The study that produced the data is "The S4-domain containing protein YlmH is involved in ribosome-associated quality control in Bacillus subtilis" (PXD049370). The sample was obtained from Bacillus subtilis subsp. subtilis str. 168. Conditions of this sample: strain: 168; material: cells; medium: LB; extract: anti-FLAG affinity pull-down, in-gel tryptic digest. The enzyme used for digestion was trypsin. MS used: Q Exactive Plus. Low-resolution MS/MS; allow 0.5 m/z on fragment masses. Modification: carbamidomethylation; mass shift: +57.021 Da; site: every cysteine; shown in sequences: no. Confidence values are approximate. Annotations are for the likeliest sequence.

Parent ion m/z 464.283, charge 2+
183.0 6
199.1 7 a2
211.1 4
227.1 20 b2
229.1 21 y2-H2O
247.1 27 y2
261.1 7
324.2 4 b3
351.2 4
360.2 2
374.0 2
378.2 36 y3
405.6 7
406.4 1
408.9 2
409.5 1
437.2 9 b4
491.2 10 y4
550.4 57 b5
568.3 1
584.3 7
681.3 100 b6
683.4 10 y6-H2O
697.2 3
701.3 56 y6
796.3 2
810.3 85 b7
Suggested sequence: IIPIIMEV
ID confidence: about even
Other contenders: ILPIIMEV [about even]
Leucine and isoleucine cannot be told apart here.
Precursor neutral mass: 926.551 Da